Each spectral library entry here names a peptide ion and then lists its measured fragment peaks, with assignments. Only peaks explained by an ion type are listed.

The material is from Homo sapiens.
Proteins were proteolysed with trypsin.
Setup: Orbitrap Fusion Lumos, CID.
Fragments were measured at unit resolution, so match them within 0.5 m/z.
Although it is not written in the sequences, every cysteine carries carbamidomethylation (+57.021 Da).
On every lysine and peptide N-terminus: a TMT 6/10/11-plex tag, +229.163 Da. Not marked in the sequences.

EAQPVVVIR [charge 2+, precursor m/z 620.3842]
359.20 (31) [b(1)]
430.18 (34) [b(2)]
611.51 (100) [prec-H2O 2+]
682.46 (64) [y(6)]
754.33 (45) [b(5)]
810.62 (27) [y(7)]
853.50 (56) [b(6)]
854.59 (24) [b(6) isotope]
881.52 (69) [y(8)]
882.55 (19) [y(8) isotope]
952.57 (55) [b(7)]
1065.61 (51) [b(8)]
Confidence: very high, 99%

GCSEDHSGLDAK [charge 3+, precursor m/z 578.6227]
376.34 (20) [y(1)]
447.34 (45) [y(2)]
448.30 (5) [y(2) isotope]
458.34 (41) [b(6) 2+]
469.82 (12) [y(7)-H2O 2+]
478.65 (18) [y(7) 2+]
492.77 (11) [b(7)-H2O 2+]
501.82 (51) [b(7) 2+]
521.33 (45) [b(8)-H2O 2+]
530.13 (32) [b(8) 2+]
536.25 (12) [y(8) 2+]
562.37 (66) [y(3)]
563.19 (14) [y(3) isotope]
572.71 (100) [prec-H2O 3+]
586.91 (11) [b(9) 2+]
644.42 (58) [b(10) 2+ or y(10) 2+]
663.29 (17) [b(4)]
675.42 (8) [y(4)]
679.95 (14) [b(11) 2+]
732.44 (29) [y(5)]
733.44 (10) [y(5) isotope]
778.33 (36) [b(5)]
819.50 (30) [y(6)]
820.49 (8) [y(6) isotope]
915.41 (7) [b(6)]
Confidence: very high, 99%

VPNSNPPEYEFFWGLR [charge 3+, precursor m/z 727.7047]
288.25 (5) [y(2)]
329.14 (10) [b(1)]
345.12 (18) [y(3)]
531.24 (21) [y(4)]
532.56 (15) [b(8) 2+]
540.32 (8) [b(3)]
559.36 (5) [y(8) 2+]
623.58 (11) [y(9) 2+]
678.50 (27) [y(5)]
679.18 (8) [b(10) 2+]
711.99 (38) [y(11)-H2O 2+]
721.12 (73) [y(11) 2+]
721.86 (21) [prec-H2O 3+]
741.40 (100) [b(5)]
742.32 (59) [b(5) isotope]
752.82 (12) [b(11) 2+]
825.57 (33) [y(6)]
826.39 (45) [b(12) 2+]
919.24 (14) [b(13) 2+]
935.63 (6) [b(7)]
947.67 (21) [b(14) 2+]
954.37 (7) [y(7)]
1117.54 (8) [y(8)]
1118.37 (5) [y(8) isotope]
1343.56 (16) [y(10)]
1344.65 (13) [y(10) isotope]
Confidence: very high, 99%

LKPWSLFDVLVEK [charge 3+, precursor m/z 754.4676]
376.26 (11) [y(1)]
487.30 (3) [y(2)-H2O]
505.31 (26) [y(2)]
506.41 (4) [y(2) isotope]
535.96 (6) [b(5) 2+]
592.48 (13) [b(6) 2+]
604.39 (36) [y(3)]
605.39 (7) [y(3) isotope]
666.11 (14) [b(7) 2+]
699.43 (3) [y(4)-H2O]
700.49 (4) [b(2)]
717.49 (31) [y(4)]
718.37 (5) [y(4) isotope]
723.62 (100) [b(8) 2+]
773.05 (46) [b(9) 2+]
816.49 (11) [y(5)]
829.67 (72) [b(10) 2+]
879.15 (32) [b(11) 2+]
931.64 (9) [y(6)]
932.61 (2) [y(6) isotope]
943.72 (14) [b(12) 2+]
983.70 (3) [b(4)]
1191.80 (2) [y(8)]
Confidence: very high, 99%

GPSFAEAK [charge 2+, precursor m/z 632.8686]
287.08 (19) [b(1)]
376.20 (51) [y(1)]
430.14 (16) [y(2)-NH3]
447.24 (100) [y(2)]
448.18 (12) [y(2) isotope]
576.38 (34) [y(3)]
618.18 (33) [b(4)]
623.89 (86) [prec-H2O 2+]
647.27 (39) [y(4)]
689.40 (30) [b(5)]
794.42 (21) [y(5)]
818.37 (84) [b(6)]
819.19 (22) [b(6) isotope]
889.48 (33) [b(7)]
978.57 (47) [y(7)]
979.49 (19) [y(7) isotope]
Confidence: very high, 98%

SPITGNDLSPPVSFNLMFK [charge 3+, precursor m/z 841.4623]
376.25 (14) [y(1)]
523.34 (15) [y(2)]
527.38 (35) [b(3)]
528.36 (11) [b(3) isotope]
557.92 (14) [b(9) 2+]
628.42 (12) [b(4)]
654.37 (19) [y(3)]
739.08 (6) [b(13)-H2O 2+]
767.61 (11) [y(4)]
799.57 (6) [b(6)]
812.55 (7) [b(14)-H2O 2+]
914.48 (6) [b(7)]
935.15 (42) [b(16) 2+]
1027.58 (19) [b(8)]
1065.17 (7) [b(18)-H2O 2+]
1074.27 (20) [b(18) 2+]
1114.60 (100) [b(9)]
1115.59 (37) [y(7)]
1116.51 (10) [y(7) isotope]
1408.92 (15) [y(10)]
1409.83 (6) [y(10) isotope]
Confidence: very high, 99%